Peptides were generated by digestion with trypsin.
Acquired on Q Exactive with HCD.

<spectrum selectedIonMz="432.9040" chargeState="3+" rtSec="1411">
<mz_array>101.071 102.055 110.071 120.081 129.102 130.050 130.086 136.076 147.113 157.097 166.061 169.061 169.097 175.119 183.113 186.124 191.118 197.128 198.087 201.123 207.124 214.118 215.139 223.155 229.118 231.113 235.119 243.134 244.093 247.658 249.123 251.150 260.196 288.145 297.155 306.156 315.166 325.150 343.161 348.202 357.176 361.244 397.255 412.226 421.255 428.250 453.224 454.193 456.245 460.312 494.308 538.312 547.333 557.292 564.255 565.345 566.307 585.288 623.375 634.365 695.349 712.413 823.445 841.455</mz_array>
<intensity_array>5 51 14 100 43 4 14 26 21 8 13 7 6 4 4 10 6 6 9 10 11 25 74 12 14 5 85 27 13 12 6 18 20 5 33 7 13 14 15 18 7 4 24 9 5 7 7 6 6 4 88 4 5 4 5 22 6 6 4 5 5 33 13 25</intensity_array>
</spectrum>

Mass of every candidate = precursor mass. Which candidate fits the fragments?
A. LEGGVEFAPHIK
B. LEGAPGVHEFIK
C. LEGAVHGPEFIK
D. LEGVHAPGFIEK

Option A.

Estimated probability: 0.99
Annotation:
102.055 imm E
110.071 imm H
120.081 imm F
129.102 y1-H2O
130.086 y1-NH3
147.113 y1
157.097 int GV
169.097 int AP
201.123 int VE-CO
207.124 int PH-CO
214.118 int GGV
215.139 a2
223.155 int HI-CO
229.118 int VE
235.119 int PH
243.134 b2
244.093 int EGG
247.658 y4^2
251.150 int HI
260.196 y2
306.156 int APH
343.161 int EGGV
348.202 int PHI
357.176 b4
397.255 y3
412.226 y7-H2O^2
428.250 a5
453.224 int FAPH
456.245 b5
494.308 y4
557.292 a6
565.345 y5
585.288 b6
712.413 y6
823.445 y7-H2O
841.455 y7